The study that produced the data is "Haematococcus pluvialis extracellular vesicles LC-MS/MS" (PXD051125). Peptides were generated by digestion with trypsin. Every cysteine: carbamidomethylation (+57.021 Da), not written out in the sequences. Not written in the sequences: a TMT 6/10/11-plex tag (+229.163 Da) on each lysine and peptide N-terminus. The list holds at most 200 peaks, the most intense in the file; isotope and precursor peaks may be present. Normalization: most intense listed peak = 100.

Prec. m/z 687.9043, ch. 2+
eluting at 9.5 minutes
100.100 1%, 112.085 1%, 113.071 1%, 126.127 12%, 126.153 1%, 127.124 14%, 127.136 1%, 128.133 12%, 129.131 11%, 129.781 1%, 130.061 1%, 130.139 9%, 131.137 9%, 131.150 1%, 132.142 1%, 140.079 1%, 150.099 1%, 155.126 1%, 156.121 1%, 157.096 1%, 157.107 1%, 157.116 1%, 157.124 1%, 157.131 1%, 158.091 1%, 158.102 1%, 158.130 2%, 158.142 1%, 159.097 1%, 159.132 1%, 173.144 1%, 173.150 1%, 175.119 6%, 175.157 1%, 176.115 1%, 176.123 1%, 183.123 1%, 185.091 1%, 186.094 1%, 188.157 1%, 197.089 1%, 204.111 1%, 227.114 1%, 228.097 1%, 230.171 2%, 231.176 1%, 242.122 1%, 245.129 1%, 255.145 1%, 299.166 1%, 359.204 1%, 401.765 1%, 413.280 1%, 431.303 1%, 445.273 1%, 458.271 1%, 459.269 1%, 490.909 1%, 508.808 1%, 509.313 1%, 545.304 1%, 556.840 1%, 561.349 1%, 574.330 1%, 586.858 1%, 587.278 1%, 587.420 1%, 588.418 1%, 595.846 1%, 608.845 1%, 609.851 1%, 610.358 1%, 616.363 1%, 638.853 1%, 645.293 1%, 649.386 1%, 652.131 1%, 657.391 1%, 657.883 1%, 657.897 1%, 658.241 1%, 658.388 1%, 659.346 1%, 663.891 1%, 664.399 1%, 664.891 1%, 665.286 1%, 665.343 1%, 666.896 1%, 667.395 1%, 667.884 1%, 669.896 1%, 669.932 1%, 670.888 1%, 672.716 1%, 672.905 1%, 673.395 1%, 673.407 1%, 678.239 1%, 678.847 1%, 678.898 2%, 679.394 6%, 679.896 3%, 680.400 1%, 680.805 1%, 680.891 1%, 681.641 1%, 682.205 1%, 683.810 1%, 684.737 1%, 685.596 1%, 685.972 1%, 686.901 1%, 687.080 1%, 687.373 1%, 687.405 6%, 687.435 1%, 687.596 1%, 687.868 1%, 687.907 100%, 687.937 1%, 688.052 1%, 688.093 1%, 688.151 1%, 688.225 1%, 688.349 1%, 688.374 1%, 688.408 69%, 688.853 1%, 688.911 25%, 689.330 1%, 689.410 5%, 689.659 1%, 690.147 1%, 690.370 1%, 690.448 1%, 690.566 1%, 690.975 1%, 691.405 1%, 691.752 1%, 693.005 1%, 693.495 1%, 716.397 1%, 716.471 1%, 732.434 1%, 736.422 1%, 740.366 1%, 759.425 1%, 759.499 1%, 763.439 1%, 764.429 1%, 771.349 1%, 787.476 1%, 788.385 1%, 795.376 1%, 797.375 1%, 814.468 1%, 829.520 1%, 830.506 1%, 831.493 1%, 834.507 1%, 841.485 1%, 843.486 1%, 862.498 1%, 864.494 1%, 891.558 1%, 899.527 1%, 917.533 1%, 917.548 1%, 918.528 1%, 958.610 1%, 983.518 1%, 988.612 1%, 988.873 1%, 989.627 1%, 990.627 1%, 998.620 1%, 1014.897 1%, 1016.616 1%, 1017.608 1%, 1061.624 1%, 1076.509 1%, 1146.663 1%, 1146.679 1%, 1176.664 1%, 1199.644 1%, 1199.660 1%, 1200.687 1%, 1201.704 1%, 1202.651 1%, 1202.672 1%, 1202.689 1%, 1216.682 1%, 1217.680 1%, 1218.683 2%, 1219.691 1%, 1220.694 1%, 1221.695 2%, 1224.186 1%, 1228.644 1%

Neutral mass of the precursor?
Subtract 1.00728 from the m/z and multiply the result by 2: 1373.794 Da.

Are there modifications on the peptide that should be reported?
The answer is no.

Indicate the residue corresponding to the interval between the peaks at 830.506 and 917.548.
gap=87.042; residue=serine (S); residue mass=87.032

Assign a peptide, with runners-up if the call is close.
KENSVPSR (prob. 95%)

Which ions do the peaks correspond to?
| m/z | ion |
|---|---|
| 175.119 | y1 |
| 359.204 | y3 |
| 458.271 | y4 |
| 545.304 | y5 |
| 659.346 | y6 |
| 788.385 | y7 |
| 587.420 | b1 |
| 716.471 | b2 |
| 830.506 | b3 |
| 917.548 | b4 |
| 1016.616 | b5 |
| 508.808 | b5(2+) |
| 1200.687 | b7 |
| 157.107 | y1-H2O |
| 158.091 | y1-NH3 |
| 245.129 | y2-NH3 |
| 771.349 | y7-NH3 |
| 899.527 | b4-H2O |
| 998.620 | b5-H2O |
| 988.612 | a5 |
| 678.898 | prec-H2O(2+) |
| 679.394 | prec-NH3(2+) |
| 687.907 | prec(2+) |
| 157.096 | PS-CO internal |
| 185.091 | PS internal |
| 112.085 | R-NH3 immonium |
| 230.171 | cleaved tag |
| 126.127 | reporter ion |
| 127.124 | reporter ion |
| 127.136 | reporter ion |
| 128.133 | reporter ion |
| 129.131 | reporter ion |
| 130.139 | reporter ion |
| 131.137 | reporter ion |
| 131.150 | reporter ion |
| 132.142 | reporter ion M+1 |
| 176.123 | y1 M+1 |
| 186.094 | PS internal M+1 |
| 231.176 | cleaved tag M+1 |
| 509.313 | b5(2+) M+1 |
| 679.896 | prec-NH3(2+) M+1 |
| 680.400 | prec-NH3(2+) M+2 |

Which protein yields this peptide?
Plastid ribosomal protein L33 (HaLaN_15497, A0A699Z7P6, Haematococcus lacustris), residues 55 to 62.

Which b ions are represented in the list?
b1, b2, b3, b4, b5 and b7.

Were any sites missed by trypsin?
The count is 1, after K1.